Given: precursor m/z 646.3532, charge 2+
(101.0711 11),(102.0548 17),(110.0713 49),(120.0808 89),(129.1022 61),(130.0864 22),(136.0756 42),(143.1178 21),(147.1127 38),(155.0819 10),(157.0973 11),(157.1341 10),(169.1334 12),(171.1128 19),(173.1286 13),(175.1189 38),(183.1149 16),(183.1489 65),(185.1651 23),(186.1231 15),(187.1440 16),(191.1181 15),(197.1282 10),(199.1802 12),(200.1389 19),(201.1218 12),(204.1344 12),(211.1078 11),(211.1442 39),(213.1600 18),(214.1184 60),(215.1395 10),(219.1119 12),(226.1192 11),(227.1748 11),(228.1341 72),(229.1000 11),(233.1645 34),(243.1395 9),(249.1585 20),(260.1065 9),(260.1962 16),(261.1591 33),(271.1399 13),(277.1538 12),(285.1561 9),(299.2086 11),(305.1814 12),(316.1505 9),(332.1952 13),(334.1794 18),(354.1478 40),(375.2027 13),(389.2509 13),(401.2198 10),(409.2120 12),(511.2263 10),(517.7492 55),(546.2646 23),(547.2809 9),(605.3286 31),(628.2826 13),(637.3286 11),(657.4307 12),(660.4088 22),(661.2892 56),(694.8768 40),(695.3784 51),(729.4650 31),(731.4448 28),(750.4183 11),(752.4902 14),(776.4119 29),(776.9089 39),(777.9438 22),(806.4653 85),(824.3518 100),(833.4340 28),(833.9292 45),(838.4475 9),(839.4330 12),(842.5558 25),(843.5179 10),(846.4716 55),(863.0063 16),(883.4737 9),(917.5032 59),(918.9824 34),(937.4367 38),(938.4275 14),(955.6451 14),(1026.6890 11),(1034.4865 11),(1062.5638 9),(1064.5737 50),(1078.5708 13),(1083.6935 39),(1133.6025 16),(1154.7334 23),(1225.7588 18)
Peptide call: LNFADASTALLR
Probability correct: 0.99
Competing matches: n/a
PTMs: none
Precursor error: -1.0 ppm
Bonds covered: 6 of 11
Measured neutral mass: 1290.692 Da
Order not shown by the fragments: L1-N2, S7-L11
Identified fragments:
  120.0808 immonium F
  175.1189 y1
  200.1389 a2
  211.1078 b2-17
  228.1341 b2
  375.2027 b3
  660.4088 y6
  731.4448 y7
  846.4716 y8
  917.5032 y9
  1064.5737 y10
Likely interfering peptide: GGVIGGGSGAAAGAIIGGLIGKGK, 3+, precursor 646.71. Ions: y1 147.1127, y2 204.1344, b3 214.1184, y4 389.2509, y8 729.4650, y12 1083.6935, y13 1154.7334, y14 1225.7588

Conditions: The study asks how gut Bacteroides and Parabacteroides hosts adapt to persistent phage infection (crAss-like and other phages), allowing phage and host to coexist. Four phage-host pairs were serially co-cultured with phage, or without phage as controls, for 5 days in FAB medium, with 4 biological replicates each. Cell pellets and culture supernatants were collected at mid-log phase on day 5 for proteomics. enzyme=trypsin. MS2 spectra: HCD, acquired on Orbitrap Exploris 480.